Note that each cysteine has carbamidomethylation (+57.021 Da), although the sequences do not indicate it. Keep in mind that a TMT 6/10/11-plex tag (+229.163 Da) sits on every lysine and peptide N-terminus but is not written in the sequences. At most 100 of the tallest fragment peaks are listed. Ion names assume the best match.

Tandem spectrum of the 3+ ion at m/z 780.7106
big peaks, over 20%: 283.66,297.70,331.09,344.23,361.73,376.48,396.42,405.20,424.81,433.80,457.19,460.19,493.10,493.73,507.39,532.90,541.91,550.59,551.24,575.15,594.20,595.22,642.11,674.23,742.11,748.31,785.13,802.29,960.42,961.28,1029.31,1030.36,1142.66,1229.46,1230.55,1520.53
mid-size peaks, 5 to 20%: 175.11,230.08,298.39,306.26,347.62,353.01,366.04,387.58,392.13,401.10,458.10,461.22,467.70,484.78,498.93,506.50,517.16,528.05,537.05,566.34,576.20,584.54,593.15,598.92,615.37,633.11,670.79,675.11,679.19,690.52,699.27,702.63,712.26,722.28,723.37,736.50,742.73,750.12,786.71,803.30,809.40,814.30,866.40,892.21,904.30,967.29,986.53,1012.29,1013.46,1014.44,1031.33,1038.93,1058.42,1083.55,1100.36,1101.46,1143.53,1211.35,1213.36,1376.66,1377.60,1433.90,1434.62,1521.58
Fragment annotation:
* 175.11 = y1
* 331.09 = y3
* 460.19 = y4
* 575.15 = y5
* 674.23 = y6
* 802.29 = y7
* 960.42 = y9
* 344.23 = b1
* 457.19 = b2
* 594.20 = b3
* 297.70 = b3^2
* 722.28 = b4
* 361.73 = b4^2
* 809.40 = b5
* 405.20 = b5^2
* 866.40 = b6
* 433.80 = b6^2
* 1013.46 = b7
* 507.39 = b7^2
* 1100.36 = b8
* 1083.55 = b18^2
* 1229.46 = y12-98
* 615.37 = y12-98^2
* 566.34 = a3
* 748.31 = precursor-98^3
* 458.10 = b2+i
* 461.22 = y4+i
* 595.22 = b3+i
* 675.11 = y6+i
* 803.30 = y7+i
* 1014.44 = b7+i
Best candidate: NLHQSGFSLS[Phospho]GTQVDEGVR (85%) or NLHQSGFSLSGT[Phospho]QVDEGVR (10%)
Too few site-determining ions to place the modification firmly.
Chemical formula: C93[13C]4H156N28[15N]O36P
Monoisotopic mass: 2339.1110 Da
From protein: Dihydropyrimidinase-related protein 3 (DPYSL3, Q14195)
Position in protein: 532-550
Taxon: Homo sapiens

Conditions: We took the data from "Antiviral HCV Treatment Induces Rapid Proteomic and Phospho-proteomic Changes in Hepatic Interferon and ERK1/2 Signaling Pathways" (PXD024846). The sample analysed here came from Homo sapiens. Recorded for this sample: material: liver biopsy; clinical group: chronic hepatitis C virus infection; treatment: before and after direct-acting antiviral therapy mixed in TMT plex. The peptides were measured on Orbitrap Fusion. Fragment tolerance: 0.5 m/z.